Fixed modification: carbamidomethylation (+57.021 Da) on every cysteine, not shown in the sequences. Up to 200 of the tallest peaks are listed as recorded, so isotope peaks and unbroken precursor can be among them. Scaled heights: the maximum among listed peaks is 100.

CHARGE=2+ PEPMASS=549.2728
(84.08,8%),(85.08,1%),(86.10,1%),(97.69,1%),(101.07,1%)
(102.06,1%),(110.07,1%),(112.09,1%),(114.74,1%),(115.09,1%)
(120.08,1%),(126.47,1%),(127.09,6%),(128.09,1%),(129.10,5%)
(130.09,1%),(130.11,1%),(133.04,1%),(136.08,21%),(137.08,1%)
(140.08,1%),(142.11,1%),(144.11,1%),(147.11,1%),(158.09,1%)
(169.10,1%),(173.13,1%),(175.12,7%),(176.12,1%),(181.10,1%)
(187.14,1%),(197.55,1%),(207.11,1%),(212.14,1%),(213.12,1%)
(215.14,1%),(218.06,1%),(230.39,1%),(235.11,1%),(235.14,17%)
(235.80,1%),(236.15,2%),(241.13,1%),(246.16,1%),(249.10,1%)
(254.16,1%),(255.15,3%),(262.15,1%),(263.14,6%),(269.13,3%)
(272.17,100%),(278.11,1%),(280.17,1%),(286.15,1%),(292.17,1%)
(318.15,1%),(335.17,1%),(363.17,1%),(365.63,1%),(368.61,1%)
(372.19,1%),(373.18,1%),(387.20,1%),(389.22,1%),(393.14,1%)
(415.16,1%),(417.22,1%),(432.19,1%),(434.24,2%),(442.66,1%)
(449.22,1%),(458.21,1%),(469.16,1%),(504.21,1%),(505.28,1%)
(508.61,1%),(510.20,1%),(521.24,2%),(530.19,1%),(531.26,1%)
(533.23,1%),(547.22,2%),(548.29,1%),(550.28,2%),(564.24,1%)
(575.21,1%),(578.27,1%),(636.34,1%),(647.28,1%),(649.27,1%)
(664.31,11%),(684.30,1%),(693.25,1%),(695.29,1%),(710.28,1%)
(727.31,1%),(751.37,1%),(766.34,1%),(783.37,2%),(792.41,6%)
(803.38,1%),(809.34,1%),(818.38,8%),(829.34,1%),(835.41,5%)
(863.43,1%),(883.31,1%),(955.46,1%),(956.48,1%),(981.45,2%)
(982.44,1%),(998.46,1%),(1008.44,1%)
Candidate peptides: {"VYK[Carbamyl]NYDPR": "90%"}
Mass error: +0.8 ppm
Cleavages seen: 5 of 7
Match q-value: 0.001
Neutral mass: 1096.531 Da
Order not fixed by the main ion series: V1-Y2, N4-Y5
Ion assignments: 175.12 = y1 +R, 272.17 = y2 +P, 387.20 = y3 +D, 664.31 = y5 +NY, 835.41 = y6 +K[Carbamyl], 263.14 = b2 +VY, 434.24 = b3 +K[Carbamyl], 158.09 = y1-NH3, 254.16 = y2-H2O, 255.15 = y2-NH3, 533.23 = y4-NH3, 647.28 = y5-NH3, 818.38 = y6-NH3, 981.45 = y7-NH3, 417.22 = b3-NH3, 531.26 = b4-NH3, 809.34 = b6-NH3, 235.14 = a2, 278.11 = int. NY, 286.15 = int. K[Carbamyl]N, 335.17 = int. YK[Carbamyl], 393.14 = int. NYD, 449.22 = int. YK[Carbamyl]N, 564.24 = int. K[Carbamyl]NYD, 112.09 = imm(R-NH3), 136.08 = imm(Y), 137.08 = imm(Y)+i, 176.12 = y1+i, 236.15 = a2+i

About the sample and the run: The biological material was derived from Enterobacter cloacae. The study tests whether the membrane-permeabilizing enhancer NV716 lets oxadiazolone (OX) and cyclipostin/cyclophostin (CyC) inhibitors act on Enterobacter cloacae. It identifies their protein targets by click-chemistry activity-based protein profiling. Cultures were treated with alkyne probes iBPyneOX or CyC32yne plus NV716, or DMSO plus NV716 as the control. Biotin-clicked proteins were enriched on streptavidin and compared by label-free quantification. The sample: strain: ATCC 23355; material: cell lysate; extract: streptavidin enrichment of click-labelled proteins. The peptides result from digestion with trypsin. Spectrometer: Q Exactive Plus. Fragment peaks have been charge-reduced to 1+ wherever their charge could be determined.